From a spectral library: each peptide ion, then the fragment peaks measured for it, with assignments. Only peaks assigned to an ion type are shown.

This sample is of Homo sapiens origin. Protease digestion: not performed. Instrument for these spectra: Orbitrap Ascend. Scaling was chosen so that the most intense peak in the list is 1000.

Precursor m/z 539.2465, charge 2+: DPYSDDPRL
136.0758 377 "imm. Y"
185.0922 135 "a2"
213.0876 94 "b2"
376.1516 67 "b3"
385.2560 1000 "y3"
578.2113 72 "b5"
615.3068 39 "y5"
693.2373 67 "b6"
702.3400 232 "y6"
865.4071 137 "y7"
Match confidence: 0.99

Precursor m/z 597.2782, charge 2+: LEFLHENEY
110.0713 151 "imm. H"
120.0809 401 "imm. F"
136.0758 670 "imm. Y"
182.0811 406 "y1"
215.1390 1000 "a2"
243.1339 565 "b2"
251.1504 106 "internal LH"
267.1097 103 "internal HE"
293.1135 227 "y2-H2O"
390.2022 125 "b3"
398.2188 166 "internal FLH"
527.2614 144 "internal EFLH"
588.7601 111 "parent-NH3 2+"
640.3473 113 "b5"
674.2449 101 "y5-NH3"
691.2712 277 "y5"
769.3898 141 "b6"
866.4019 100 "b7-NH3"
883.4323 238 "b7"
934.3956 190 "y7-NH3"
951.4215 825 "y7"
1012.4738 724 "b8"
1080.4614 176 "y8"
Match confidence: 0.99

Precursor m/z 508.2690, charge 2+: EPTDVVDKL
132.1020 125 "y1"
199.1078 59 "a2"
209.0924 310 "b2-H2O"
260.1970 288 "y2"
310.1403 97 "b3-H2O"
375.2242 420 "y3"
395.2203 56 "y7 2+"
425.1675 1000 "b4-H2O"
443.7484 51 "y8 2+"
456.2834 85 "y4-H2O"
474.2939 717 "y4"
524.2349 339 "b5-H2O"
542.2514 49 "b5"
573.3608 375 "y5"
623.3028 71 "b6-H2O"
688.3906 206 "y6"
Match confidence: 0.99